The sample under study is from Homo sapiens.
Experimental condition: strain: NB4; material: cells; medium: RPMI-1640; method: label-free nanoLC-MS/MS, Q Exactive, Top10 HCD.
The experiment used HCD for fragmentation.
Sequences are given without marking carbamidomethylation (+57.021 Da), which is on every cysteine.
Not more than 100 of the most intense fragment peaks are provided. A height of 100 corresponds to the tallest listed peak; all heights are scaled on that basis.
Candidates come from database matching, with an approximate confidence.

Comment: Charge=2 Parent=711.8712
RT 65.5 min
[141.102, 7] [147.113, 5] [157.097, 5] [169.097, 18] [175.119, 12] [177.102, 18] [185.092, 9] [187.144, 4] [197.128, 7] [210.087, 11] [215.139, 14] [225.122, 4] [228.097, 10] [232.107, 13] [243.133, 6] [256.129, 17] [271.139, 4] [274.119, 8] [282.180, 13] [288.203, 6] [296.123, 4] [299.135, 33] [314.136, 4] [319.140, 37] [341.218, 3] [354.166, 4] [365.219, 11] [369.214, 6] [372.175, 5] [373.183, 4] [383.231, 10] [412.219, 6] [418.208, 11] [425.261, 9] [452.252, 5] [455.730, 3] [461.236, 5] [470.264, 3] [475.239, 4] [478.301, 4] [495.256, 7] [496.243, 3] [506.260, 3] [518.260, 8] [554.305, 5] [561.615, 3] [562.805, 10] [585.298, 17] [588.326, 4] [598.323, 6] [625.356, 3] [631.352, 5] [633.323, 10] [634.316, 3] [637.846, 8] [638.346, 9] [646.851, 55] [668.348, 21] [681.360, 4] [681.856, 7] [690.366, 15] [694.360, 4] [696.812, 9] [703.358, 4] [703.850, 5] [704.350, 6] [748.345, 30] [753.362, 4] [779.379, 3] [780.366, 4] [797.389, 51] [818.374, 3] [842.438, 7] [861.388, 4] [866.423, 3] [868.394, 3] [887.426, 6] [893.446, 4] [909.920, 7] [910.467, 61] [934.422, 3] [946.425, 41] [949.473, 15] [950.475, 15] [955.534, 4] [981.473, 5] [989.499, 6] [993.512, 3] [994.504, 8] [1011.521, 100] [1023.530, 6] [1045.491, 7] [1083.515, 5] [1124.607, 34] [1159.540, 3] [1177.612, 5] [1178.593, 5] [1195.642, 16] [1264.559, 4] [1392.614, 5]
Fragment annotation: 141.102 internal-PA-CO; 169.097 internal-PA; 175.119 y1; 187.144 internal-LT-CO; 197.128 internal-LT-H2O; 210.087 b2-H2O; 215.139 internal-LT; 225.122 internal-IE-H2O; 228.097 b2; 243.133 internal-IE; 271.139 a3; 282.180 internal-PAL; 288.203 y2; 299.135 b3; 383.231 internal-PALT; 412.219 b4; 425.261 y3; 495.256 b5-H2O; 506.260 y8++; 554.305 y4; 562.805 y9++; 598.323 y10++; 625.356 internal-PALTIE; 637.846 y11-H2O++; 638.346 y11-H2O++ isotope; 646.851 y11++; 668.348 y5; 703.358 p-NH3++; 779.379 y6-H2O; 780.366 y6-NH3; 797.389 y6; 893.446 y7-NH3; 910.467 y7; 993.512 y8-H2O; 1011.521 y8; 1124.607 y9; 1195.642 y10
Best hit: (carb)-SPALTIENEHIR
Conf.: secure, 99%
Mods: carbamylation on the N-terminus
Formula: C60H99N19O21
Monoisotopic mass: 1421.7263 Da
Precursor error: +1.1 ppm
Matched intensity: 54%
Protein: Lysosomal alpha-mannosidase (MAN2B1, O00754)
Residues: 602-613
Taxon: Homo sapiens
Measured neutral mass: 1421.728 Da
Order taken from the database: none